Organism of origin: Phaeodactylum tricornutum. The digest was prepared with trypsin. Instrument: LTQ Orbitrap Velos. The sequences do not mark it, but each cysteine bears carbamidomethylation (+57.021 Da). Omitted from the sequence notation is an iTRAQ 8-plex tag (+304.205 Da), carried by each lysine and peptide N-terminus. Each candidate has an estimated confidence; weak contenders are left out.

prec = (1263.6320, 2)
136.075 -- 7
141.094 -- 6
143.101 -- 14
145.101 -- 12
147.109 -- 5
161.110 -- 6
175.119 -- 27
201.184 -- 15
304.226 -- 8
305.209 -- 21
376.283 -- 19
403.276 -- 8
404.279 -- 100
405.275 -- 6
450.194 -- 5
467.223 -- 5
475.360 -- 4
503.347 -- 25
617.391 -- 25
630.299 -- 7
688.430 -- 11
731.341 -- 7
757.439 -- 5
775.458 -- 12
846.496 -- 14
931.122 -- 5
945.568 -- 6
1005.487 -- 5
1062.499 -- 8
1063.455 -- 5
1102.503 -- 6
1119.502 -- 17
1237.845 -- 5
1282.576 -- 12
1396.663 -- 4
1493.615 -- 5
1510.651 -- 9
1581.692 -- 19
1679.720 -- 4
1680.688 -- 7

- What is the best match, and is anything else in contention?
  VVNASAVANNYGPSFTYYER
Reliability: 0.99
Runners-up: none

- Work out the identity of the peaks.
    136.075 imm(Y)
  175.119 y1
  305.209 intact tag
  376.283 a1
  404.279 b1
  450.194 y3-NH3
  467.223 y3
  475.360 a2
  503.347 b2
  617.391 b3
  630.299 y4
  688.430 b4
  731.341 y5
  757.439 b5-H2O
  775.458 b5
  846.496 b6
  945.568 b7
  1062.499 y8
  1119.502 y9
  1282.576 y10
  1493.615 y12-NH3
  1510.651 y12
  1581.692 y13